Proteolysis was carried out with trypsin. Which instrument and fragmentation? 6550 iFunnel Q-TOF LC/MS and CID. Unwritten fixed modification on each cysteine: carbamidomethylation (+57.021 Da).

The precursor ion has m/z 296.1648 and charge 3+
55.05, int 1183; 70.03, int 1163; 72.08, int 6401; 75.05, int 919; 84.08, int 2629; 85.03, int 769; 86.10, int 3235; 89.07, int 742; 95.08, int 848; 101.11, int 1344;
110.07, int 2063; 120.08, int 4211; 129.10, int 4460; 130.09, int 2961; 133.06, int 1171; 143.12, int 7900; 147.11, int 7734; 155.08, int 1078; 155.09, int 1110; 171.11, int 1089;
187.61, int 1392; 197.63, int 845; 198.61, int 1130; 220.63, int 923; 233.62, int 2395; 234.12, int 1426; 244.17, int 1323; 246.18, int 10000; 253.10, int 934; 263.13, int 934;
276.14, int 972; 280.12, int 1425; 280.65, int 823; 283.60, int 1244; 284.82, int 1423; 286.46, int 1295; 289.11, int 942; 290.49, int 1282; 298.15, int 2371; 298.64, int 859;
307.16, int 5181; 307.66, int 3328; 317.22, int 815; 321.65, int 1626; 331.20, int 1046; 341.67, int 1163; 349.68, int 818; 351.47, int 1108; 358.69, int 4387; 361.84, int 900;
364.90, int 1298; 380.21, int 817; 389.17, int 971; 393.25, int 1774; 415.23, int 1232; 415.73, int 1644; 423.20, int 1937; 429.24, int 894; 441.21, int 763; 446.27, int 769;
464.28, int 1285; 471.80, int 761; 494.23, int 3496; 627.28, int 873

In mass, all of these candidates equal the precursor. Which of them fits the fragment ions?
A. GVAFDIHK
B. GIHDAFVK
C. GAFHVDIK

Candidate B, GIHDAFVK.

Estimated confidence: 99%
Fragment matches: {"147.11": "y1", "246.18": "y2", "393.25": "y3", "464.28": "y4", "358.69": "y6++", "415.23": "y7++", "171.11": "b2", "423.20": "b4", "494.23": "b5", "129.10": "y1-H2O", "130.09": "y1-NH3", "349.68": "y6-H2O++", "143.12": "a2", "290.49": "parent-NH3+++", "72.08": "V immonium", "84.08": "K-NH3 immonium", "86.10": "L/I immonium", "101.11": "K immonium", "110.07": "H immonium", "120.08": "F immonium"}